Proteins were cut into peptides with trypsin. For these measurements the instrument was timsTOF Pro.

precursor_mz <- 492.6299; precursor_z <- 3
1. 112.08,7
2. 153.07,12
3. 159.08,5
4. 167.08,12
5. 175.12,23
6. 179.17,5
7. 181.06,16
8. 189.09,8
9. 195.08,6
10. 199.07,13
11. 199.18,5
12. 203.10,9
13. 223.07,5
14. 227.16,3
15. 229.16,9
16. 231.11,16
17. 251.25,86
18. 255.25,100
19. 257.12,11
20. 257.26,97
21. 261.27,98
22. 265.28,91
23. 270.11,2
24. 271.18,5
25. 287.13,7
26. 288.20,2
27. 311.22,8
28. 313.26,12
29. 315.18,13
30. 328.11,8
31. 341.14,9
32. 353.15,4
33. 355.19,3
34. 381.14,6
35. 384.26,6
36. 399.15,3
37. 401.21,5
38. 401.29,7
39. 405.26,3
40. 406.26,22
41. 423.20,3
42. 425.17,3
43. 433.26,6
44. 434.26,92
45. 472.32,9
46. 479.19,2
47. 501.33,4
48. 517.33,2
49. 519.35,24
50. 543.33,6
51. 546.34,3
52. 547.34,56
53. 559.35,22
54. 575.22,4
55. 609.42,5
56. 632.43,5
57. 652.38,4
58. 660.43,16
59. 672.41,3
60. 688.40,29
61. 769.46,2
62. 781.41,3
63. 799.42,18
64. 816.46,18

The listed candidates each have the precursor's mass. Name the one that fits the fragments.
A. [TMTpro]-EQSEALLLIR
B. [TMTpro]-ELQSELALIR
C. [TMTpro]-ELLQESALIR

Option: C; peptide: [TMTpro]-ELLQESALIR. Number of matched b and y ions: 4 for A, 6 for B and 10 for C.

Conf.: 99%
Peak annotations:
mz,ion
175.12,y1
271.18,y2-NH3
288.20,y2
384.26,y3-NH3
401.21,int(ESAL)
401.29,y3
406.26,a1
434.26,b1
472.32,y4
519.35,a2
547.34,b2
559.35,y5
632.43,a3
660.43,b3
688.40,y6
799.42,y7-NH3
816.46,y7